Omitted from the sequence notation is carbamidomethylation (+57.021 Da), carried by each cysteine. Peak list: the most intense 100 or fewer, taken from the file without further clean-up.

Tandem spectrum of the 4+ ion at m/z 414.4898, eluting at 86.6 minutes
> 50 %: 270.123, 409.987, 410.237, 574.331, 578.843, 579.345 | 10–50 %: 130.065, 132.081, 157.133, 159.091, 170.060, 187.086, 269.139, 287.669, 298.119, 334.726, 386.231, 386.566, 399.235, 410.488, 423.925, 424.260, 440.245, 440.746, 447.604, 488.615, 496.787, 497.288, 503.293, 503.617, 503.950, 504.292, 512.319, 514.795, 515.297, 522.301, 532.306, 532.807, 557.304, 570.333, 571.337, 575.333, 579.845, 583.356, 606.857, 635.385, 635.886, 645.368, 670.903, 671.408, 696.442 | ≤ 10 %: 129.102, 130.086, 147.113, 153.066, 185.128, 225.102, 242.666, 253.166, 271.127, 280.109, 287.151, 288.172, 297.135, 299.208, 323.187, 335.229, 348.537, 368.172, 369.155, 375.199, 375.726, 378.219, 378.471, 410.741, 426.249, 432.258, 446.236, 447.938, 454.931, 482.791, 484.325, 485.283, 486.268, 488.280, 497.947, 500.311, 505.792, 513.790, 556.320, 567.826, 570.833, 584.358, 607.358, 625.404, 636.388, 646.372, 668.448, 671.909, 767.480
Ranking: {"QWAILRELAAAREK": "99%"}
Monoisotopic mass: 1653.9315 Da | Precursor error: -0.8 ppm | Explained intensity: 73% | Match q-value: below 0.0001 | Source protein: Spectrin beta chain, non-erythrocytic 1 isoform X1 (LOC113507246, A0A7E5WZP3) | Location: 733-746 | Species: Trichoplusia ni | Precursor neutral mass: 1653.930 Da | Order taken from the database: Q1-W2, R6-L8, R12-E13
Assignments: y1-H2O = 129.102 | y1-NH3 = 130.086 | y1 = 147.113 | int AI-CO = 157.133 | Imm-W = 159.091 | int AI = 185.128 | a2 = 287.151 | y5^2+ = 287.669 | y5^2+ isotope = 288.172 | b2-H2O = 297.135 | b2-NH3 = 298.119 | y6^2+ = 323.187 | y9^3+ = 348.537 | b3-H2O = 368.172 | b3-NH3 = 369.155 | b6-H2O^2+ = 375.726 | y10^3+ = 386.231 | y10^3+ isotope = 386.566 | int LRE = 399.235 | prec-H2O^4+ = 409.987 | prec-NH3^4+ = 410.237 | prec-NH3^4+ isotope = 410.488 | prec-NH3^4+ 2nd isotope = 410.741 | y11^3+ = 423.925 | y11^3+ isotope = 424.260 | y3 = 432.258 | b7-H2O^2+ = 440.245 | b7-H2O^2+ isotope = 440.746 | y12^3+ = 447.604 | y12^3+ isotope = 447.938 | y4-H2O = 485.283 | y4-NH3 = 486.268 | b8-H2O^2+ = 496.787 | b8-H2O^2+ isotope = 497.288 | y4 = 503.293 | b13^3+ = 503.617 | b13^3+ isotope = 503.950 | y4 isotope = 504.292 | b8^2+ = 505.792 | int ILRE = 512.319 | y9-NH3^2+ = 513.790 | y9^2+ = 522.301 | b9-H2O^2+ = 532.306 | b9-H2O^2+ isotope = 532.807 | y5-H2O = 556.320 | y5-NH3 = 557.304 | b10-H2O^2+ = 567.826 | y10-NH3^2+ = 570.333 | y10-NH3^2+ isotope = 570.833 | y5 = 574.331 | y5 isotope = 575.333 | y10^2+ = 578.843 | y10^2+ isotope = 579.345 | y10^2+ 2nd isotope = 579.845 | y11^2+ = 635.385 | y11^2+ isotope = 635.886 | y11^2+ 2nd isotope = 636.388 | y6 = 645.368 | y6 isotope = 646.372 | y12^2+ = 670.903 | y12^2+ isotope = 671.408 | y12^2+ 2nd isotope = 671.909

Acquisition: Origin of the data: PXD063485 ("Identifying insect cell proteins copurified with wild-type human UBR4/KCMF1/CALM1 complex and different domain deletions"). The sample was sourced from Trichoplusia ni. Conditions of this sample: strain: High Five cells; material: purified recombinant human UBR4/KCMF1/CALM1 complex with copurified insect proteins; extract: HisTrap affinity and size-exclusion purification. Proteolysis: trypsin. Tandem mass spectra were obtained on Orbitrap Exploris 480 by means of HCD fragmentation.